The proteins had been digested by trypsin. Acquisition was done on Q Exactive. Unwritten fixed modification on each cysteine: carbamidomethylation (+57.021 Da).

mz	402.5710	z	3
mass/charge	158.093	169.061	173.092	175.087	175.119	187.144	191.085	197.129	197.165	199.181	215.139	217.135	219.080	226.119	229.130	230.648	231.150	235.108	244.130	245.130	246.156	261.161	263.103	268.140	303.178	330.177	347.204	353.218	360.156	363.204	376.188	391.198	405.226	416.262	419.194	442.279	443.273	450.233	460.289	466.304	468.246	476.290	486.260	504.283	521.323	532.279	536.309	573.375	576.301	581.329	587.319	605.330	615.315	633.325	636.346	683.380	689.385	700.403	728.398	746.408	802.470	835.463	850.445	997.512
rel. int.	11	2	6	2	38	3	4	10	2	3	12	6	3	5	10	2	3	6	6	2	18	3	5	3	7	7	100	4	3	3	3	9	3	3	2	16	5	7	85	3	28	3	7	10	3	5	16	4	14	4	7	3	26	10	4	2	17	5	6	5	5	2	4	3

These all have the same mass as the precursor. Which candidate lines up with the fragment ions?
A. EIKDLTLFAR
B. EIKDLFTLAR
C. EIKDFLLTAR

C - EIKDFLLTAR. Matched b and y ions by option: 4 for A, 7 for B and 10 for C.

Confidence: firm
Identified fragments: 175.119: y1 | 246.156: y2 | 347.204: y3 | 460.289: y4 | 230.648: y4++ | 573.375: y5 | 835.463: y7 | 486.260: b4 | 633.325: b5 | 746.408: b6 | 158.093: y1-NH3 | 229.130: y2-NH3 | 330.177: y3-NH3 | 442.279: y4-H2O | 353.218: b3-H2O | 468.246: b4-H2O | 615.315: b5-H2O | 728.398: b6-H2O | 215.139: a2 | 605.330: a5 | 173.092: int(TA) | 235.108: int(DF-CO) | 244.130: int(KD) | 261.161: int(FL) | 263.103: int(DF) | 376.188: int(DFL) | 391.198: int(KDF) | 504.283: int(IKDF)